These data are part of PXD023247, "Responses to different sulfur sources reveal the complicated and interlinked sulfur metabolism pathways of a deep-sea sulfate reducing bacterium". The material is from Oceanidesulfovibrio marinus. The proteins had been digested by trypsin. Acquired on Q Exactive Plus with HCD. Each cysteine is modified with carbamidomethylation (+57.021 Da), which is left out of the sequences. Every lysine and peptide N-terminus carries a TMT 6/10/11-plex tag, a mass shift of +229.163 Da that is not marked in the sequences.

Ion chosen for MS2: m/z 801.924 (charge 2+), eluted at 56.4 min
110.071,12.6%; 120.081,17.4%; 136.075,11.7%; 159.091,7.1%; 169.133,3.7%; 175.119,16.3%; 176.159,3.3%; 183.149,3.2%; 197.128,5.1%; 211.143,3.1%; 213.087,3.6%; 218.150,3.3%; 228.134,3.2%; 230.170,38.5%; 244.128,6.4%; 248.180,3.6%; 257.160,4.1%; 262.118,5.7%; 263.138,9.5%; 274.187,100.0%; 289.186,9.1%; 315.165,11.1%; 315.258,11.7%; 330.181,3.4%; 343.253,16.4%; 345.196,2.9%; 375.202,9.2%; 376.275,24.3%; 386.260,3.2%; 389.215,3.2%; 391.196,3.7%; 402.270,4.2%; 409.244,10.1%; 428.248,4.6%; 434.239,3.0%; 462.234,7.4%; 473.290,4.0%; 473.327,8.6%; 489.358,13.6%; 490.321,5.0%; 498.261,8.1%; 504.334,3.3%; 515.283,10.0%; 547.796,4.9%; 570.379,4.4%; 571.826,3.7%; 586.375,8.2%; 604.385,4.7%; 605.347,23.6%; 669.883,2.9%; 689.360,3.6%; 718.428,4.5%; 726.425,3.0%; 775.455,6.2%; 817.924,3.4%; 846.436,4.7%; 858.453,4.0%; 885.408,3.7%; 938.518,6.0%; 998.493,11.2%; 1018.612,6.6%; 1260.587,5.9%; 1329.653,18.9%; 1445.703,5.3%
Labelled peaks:
mz,ion
120.081,F immonium
136.075,Y immonium
175.119,y1
230.170,intact tag
257.160,y2-NH3
274.187,y2
315.258,a1
343.253,b1
389.215,y3
490.321,b2
605.347,b3
718.428,b4
775.455,b5
885.408,y7
938.518,b6
998.493,y8
1260.587,y10
1329.653,b9
Interpretation: IFDLGYFEDVR (confidence 99%)
Mods: only the fixed ones; Calculated mass: 1601.8292 Da; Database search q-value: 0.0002; Protein: Outer membrane protein assembly factor BamA (bamA, A0A6P1ZCM2); Measured neutral mass: 1601.833 Da; Stretches of unproven order: F7-E8